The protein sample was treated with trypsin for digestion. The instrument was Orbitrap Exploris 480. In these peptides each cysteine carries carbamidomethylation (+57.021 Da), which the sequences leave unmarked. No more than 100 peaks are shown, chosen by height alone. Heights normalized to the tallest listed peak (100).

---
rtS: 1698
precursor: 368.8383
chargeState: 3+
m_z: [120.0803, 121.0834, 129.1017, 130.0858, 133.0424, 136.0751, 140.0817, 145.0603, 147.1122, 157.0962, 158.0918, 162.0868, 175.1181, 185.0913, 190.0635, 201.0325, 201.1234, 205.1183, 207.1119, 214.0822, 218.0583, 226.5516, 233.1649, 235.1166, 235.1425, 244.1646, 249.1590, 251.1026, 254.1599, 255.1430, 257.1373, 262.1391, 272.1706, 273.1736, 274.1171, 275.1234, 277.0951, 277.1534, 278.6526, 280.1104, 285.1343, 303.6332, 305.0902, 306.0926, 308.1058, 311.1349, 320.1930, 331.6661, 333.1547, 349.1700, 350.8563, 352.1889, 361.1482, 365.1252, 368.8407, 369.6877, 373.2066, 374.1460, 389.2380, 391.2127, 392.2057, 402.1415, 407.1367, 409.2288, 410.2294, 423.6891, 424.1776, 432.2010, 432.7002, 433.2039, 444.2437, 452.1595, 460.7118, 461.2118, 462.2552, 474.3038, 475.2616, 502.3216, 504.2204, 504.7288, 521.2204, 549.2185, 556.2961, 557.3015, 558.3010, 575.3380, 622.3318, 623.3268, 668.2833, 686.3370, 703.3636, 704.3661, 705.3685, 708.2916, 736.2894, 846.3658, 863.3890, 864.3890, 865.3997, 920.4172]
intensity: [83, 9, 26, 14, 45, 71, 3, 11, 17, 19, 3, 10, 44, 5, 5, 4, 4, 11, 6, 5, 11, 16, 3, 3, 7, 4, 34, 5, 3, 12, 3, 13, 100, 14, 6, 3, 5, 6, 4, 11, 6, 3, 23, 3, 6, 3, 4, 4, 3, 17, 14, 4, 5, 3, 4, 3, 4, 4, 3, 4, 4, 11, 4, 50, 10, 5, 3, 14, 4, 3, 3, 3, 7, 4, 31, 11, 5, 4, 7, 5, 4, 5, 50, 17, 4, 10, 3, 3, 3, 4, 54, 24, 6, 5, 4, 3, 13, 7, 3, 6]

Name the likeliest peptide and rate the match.
PSGCFFHPR 0.99

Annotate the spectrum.
Imm-F: 120.08
Imm-F isotope: 121.08
Imm-C(cam): 133.04
internal SG: 145.06
a2: 157.10
y1-NH3: 158.09
y1: 175.12
b2: 185.09
internal GC-CO: 190.06
y3(2+): 205.12
internal GC: 218.06
internal HP: 235.12
y2-H2O: 254.16
y2-NH3: 255.14
internal FH-CO: 257.14
y2: 272.17
y2 isotope: 273.17
y4(2+): 278.65
internal CF-CO: 280.11
internal FH: 285.13
internal SGC: 305.09
internal SGC isotope: 306.09
internal CF: 308.11
y5(2+): 352.19
internal GCF: 365.13
prec(3+): 368.84
a4: 374.15
y3-NH3: 392.21
b4: 402.14
y3: 409.23
y3 isotope: 410.23
y6-NH3(2+): 423.69
y6(2+): 432.20
y6(2+) isotope: 432.70
y6(2+) 2nd isotope: 433.20
internal SGCF: 452.16
y7(2+): 460.71
y7(2+) isotope: 461.21
y4: 556.30
y4 isotope: 557.30
y4 2nd isotope: 558.30
y5-NH3: 686.34
y5: 703.36
y5 isotope: 704.37
y5 2nd isotope: 705.37
y6-NH3: 846.37
y6: 863.39
y6 isotope: 864.39
y6 2nd isotope: 865.40
y7: 920.42

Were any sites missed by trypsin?
No site was missed.

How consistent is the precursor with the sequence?
The mass error is -3.6 ppm, as the calculated m/z is 368.8396.

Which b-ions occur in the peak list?
b2 and b4.